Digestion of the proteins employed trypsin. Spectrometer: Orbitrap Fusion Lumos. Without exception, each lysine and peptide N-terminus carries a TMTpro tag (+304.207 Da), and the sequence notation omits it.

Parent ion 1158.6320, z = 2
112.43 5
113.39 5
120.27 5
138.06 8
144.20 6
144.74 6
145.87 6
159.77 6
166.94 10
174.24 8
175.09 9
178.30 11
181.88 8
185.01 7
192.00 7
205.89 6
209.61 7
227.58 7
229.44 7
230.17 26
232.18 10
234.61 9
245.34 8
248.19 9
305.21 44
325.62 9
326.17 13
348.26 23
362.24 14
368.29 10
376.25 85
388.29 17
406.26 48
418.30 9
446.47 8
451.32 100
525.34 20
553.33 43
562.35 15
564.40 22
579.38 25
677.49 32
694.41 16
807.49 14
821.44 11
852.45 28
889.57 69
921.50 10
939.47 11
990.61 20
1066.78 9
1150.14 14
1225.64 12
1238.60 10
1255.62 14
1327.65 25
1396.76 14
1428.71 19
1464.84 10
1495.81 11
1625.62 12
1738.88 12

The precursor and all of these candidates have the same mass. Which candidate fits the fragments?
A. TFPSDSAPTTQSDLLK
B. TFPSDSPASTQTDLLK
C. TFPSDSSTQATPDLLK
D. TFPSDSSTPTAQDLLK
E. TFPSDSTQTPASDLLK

Option: C; peptide: TFPSDSSTQATPDLLK.

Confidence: 0.99
Fragment assignments: y1 at 451.32 | y2 at 564.40 | y3 at 677.49 | y5 at 889.57 | y6 at 990.61 | y11 at 1464.84 | b1 at 406.26 | b2 at 553.33 | b5 at 852.45 | b6 at 939.47 | b9 at 1255.62 | b9-NH3 at 1238.60 | a2 at 525.34 | p-NH3²⁺ at 1150.14 | int. PDL at 326.17 | tag ion at 305.21